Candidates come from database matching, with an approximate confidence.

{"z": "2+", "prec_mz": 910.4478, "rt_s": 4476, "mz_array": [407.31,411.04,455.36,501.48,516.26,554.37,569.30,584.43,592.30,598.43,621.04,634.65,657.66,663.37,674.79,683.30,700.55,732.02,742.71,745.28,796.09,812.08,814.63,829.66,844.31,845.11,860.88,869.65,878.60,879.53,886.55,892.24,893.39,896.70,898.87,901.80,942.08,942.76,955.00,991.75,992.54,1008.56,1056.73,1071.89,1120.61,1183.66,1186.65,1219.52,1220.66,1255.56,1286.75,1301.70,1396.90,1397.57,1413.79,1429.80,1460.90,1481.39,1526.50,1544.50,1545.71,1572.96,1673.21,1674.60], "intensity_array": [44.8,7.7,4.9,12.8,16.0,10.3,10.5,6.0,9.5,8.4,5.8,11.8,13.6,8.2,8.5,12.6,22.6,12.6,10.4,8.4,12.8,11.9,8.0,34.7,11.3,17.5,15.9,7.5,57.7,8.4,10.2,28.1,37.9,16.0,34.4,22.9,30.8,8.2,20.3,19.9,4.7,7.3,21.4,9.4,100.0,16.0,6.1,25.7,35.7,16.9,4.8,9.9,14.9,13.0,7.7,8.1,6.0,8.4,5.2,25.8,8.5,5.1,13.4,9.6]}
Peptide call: MVEQIVELDENLMEK (99%)
Formula: C77H130N18O28S2
Theoretical neutral mass: 1818.8743 Da
Precursor mass error: +3.7 ppm
Bonds covered: 8 of 14
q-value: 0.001
Source protein: Elongation factor G (fusA, A0A1M5ZRX4)
Protein's organism: Butyrivibrio fibrisolvens
Observed mass: 1818.881 Da
Residues the ladder does not order: V2-E3, Q4-I5, D9-E10, N11-L12, M13-K15
Peak identities: 407.31 -> y3, 584.43 -> b5-NH3, 634.65 -> y5, 683.30 -> b6-NH3, 700.55 -> b6, 829.66 -> b7, 845.11 -> y14++, 878.60 -> y7, 879.53 -> y7 13C, 901.80 -> parent-H2O++, 942.76 -> b8, 991.75 -> y8, 1120.61 -> y9, 1186.65 -> b10, 1219.52 -> y10, 1396.90 -> b12-NH3, 1413.79 -> b12, 1460.90 -> y12, 1572.96 -> y13-NH3

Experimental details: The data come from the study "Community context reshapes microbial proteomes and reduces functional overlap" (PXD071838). Proteins were subjected to digestion with trypsin. Note that fragmentation was by CID. Fragment masses are of low resolution, good to about 0.5 m/z.